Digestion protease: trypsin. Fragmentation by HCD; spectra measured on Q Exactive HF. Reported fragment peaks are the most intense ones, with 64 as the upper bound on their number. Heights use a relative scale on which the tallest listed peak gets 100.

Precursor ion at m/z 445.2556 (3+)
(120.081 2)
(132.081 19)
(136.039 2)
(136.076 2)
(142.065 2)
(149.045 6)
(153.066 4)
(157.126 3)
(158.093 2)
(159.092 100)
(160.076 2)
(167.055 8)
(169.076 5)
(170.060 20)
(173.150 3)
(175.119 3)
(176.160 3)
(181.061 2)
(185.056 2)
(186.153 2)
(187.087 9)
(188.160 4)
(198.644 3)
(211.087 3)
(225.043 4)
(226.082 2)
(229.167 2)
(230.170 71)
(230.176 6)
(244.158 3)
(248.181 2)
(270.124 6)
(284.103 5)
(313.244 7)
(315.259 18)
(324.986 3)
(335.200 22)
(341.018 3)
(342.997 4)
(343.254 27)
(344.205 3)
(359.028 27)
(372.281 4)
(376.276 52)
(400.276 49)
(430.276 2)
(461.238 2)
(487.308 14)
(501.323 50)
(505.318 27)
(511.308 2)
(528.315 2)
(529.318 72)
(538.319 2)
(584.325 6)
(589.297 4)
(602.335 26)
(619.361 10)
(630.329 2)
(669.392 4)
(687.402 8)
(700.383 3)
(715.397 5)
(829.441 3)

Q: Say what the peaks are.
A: y1 +K(tmt) at 376.276, y2 +E at 505.318, y3 +N at 619.361, b1 +(tmt)-L at 343.254, b2 +G at 400.276, b3 +E at 529.318, b4 +W at 715.397, b5 +N at 829.441, y2-H2O at 487.308, y2-H2O++ at 244.158, y3-NH3 at 602.335, b3-H2O at 511.308, a1 at 315.259, a2 at 372.281, a3 at 501.323, a4 at 687.402, imm(W) at 159.092, intact tag at 230.170

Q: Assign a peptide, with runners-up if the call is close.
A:
* (tmt)-LGEWNEK(tmt), 0.99

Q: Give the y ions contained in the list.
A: y1, y2 and y3.

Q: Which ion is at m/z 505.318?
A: mz=505.318; ion=y2; description=the last 2 residues (EK), charge 1+

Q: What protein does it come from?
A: Tumor protein D54 (TPD52L2, O43399), residues 113 to 119.

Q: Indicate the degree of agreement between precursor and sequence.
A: +0.5 ppm, based on a calculated m/z of 445.2554.